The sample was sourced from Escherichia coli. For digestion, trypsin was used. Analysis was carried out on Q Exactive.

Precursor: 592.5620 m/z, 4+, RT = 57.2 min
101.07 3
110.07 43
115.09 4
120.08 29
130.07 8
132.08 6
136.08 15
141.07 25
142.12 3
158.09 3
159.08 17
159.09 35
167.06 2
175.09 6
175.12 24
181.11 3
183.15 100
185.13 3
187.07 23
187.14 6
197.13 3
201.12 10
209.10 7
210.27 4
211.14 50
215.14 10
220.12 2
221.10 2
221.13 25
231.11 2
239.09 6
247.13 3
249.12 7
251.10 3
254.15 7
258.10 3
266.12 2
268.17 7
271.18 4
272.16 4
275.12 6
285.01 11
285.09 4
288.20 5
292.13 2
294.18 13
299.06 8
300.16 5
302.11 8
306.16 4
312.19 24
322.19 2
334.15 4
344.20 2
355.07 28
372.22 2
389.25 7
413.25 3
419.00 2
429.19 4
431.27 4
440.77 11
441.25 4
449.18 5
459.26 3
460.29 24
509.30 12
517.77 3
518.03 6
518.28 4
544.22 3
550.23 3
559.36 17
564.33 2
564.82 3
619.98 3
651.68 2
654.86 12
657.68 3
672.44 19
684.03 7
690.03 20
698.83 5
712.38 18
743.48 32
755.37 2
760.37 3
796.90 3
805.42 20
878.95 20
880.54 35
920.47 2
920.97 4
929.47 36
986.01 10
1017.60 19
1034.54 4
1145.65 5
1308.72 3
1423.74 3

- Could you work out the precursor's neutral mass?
  Mass (neutral) 2366.219 Da, computed as (m/z − 1.00728) × 4.

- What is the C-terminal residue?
  It is arginine (R).

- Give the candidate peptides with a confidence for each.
  ADIPLTFWDYQHHALVATIR
Probability correct: 99%

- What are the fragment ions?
  183.15: internal-IP-CO, 211.14: internal-IP, 110.07: immonium H, 929.47: y15++, 880.54: y8, 159.09: immonium W, 743.48: y7, 120.08: immonium F, 221.13: internal-TF-CO, 460.29: y4, 175.12: y1, 312.19: internal-PLT, 187.07: b2, 690.03: y17+++, 878.95: y14++, 805.42: y13++, 672.44: y6, 1017.60: y9, 712.38: y12++, 159.08: a2, 559.36: y5, 136.08: immonium Y, 294.18: y8+++, 654.86: y11++, 509.30: y9++, 440.77: y8++, 986.01: y16++, 215.14: internal-LT, 302.11: internal-WD, 389.25: y3, 249.12: internal-TF, 209.10: internal-HA, 518.03: y17++++ iso1, 187.14: internal-LT-CO, 275.12: internal-HH, 449.18: internal-FWD, 300.16: b3, 288.20: y2, 1145.65: y10, 518.28: y17++++ iso2, 272.16: a3, 306.16: internal-FW-CO, 429.19: internal-YQH, 1034.54: y17++, 920.97: y15-NH3++, 271.18: y2-NH3, 334.15: internal-FW, 247.13: internal-HH-CO, 619.98: y15+++, 101.07: immonium Q, 564.82: y10-NH3++, 1308.72: y11, 1423.74: y12, 796.90: y13-NH3++, 550.23: internal-TFWD, 517.77: y17++++, 158.09: y1-NH3, 197.13: internal-LT-H2O, 459.26: internal-PLTF, 185.13: internal-AL, 657.68: y16+++, 544.22: internal-DYQH, 181.11: internal-HA-CO, 760.37: internal-PLTFWD, 372.22: y3-NH3, 322.19: internal-HAL, 920.47: y15-H2O++, 231.11: internal-TF-H2O, 266.12: internal-QH, 292.13: internal-YQ, 564.33: y10-H2O++